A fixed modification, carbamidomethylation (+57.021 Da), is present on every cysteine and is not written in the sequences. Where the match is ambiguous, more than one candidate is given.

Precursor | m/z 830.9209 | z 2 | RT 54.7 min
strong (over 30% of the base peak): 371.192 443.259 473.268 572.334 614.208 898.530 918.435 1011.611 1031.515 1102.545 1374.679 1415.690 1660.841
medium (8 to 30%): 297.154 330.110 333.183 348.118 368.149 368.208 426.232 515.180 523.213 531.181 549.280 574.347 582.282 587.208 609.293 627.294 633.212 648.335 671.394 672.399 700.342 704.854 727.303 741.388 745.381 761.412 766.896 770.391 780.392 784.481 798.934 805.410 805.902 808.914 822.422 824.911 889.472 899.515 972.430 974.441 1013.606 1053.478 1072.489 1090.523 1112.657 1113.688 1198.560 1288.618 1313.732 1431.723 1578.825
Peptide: EM[+15.9949]ANSTLNLVVTGAPK (0.90)
Share of listed intensity explained: 32% | Cleavages seen: 7 of 15 | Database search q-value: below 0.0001 | From protein: Polyribonucleotide nucleotidyltransferase 1, mitochondrial (PNPT1, A0AAA9T7E7) | Residues: 195-210 | Organism: Bos taurus | Precursor neutral mass: 1659.827 Da | Stretches of unproven order: E1-A3, N4-S5, L9-V10, T12-K16
What each peak is: 473.268: y5, 572.334: y6, 784.481: y8, 898.530: y9, 1011.611: y10, 1112.657: y11, 1313.732: y13, 348.118: b3, 330.110: b3-H2O, 531.181: b5-H2O, 633.212: b6-NH3, 972.430: b9-H2O, 1072.489: b10-NH3, 1660.841: precursor

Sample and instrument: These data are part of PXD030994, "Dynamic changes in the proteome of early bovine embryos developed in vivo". The sample was prepared from Bos taurus. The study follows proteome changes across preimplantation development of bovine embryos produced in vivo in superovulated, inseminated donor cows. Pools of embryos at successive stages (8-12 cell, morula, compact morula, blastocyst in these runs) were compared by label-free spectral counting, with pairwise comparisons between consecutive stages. The sample: strain: Holstein (donor dams); material: pooled embryos; setting: developed in vivo; time: blastocyst. The protein sample was treated with trypsin for digestion. The data come from timsTOF Pro.